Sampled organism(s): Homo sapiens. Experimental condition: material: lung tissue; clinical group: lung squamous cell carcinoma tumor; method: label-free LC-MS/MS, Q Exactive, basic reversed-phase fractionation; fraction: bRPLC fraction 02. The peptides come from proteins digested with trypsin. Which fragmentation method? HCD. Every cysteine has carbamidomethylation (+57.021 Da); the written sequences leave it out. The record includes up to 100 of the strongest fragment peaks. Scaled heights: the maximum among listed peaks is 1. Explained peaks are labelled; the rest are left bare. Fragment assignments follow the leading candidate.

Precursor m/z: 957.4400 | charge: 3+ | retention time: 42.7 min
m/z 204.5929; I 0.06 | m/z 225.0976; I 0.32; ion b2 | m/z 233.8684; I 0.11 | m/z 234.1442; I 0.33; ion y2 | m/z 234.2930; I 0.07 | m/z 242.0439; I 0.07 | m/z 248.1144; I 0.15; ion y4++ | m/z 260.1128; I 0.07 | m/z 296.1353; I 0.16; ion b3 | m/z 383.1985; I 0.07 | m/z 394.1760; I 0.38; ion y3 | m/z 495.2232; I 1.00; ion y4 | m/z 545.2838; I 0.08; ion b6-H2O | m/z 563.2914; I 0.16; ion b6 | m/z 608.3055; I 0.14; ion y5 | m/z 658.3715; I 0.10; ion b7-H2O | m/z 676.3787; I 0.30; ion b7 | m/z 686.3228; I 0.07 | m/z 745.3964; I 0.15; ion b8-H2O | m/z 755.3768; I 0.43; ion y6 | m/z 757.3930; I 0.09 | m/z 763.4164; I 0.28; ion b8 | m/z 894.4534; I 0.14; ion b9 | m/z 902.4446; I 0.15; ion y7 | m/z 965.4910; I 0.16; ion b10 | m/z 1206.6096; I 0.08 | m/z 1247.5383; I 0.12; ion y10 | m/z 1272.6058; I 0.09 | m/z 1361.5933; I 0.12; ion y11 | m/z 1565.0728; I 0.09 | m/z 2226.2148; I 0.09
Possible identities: {"HSAPGLLSMANSGPSTNGCQFFITCSK at M+1": 0.85}
Modifications: only the fixed ones
Molecular formula: C121H189N35O40S3
Share of listed intensity explained: 83%
Cleavages seen: 15 of 26
Organism: Homo sapiens
Measured neutral mass: 2869.298 Da (M+1 peak)
Order not shown by the fragments: H1-S2, P4-L6, N11-T16, G18-Q20, S26-K27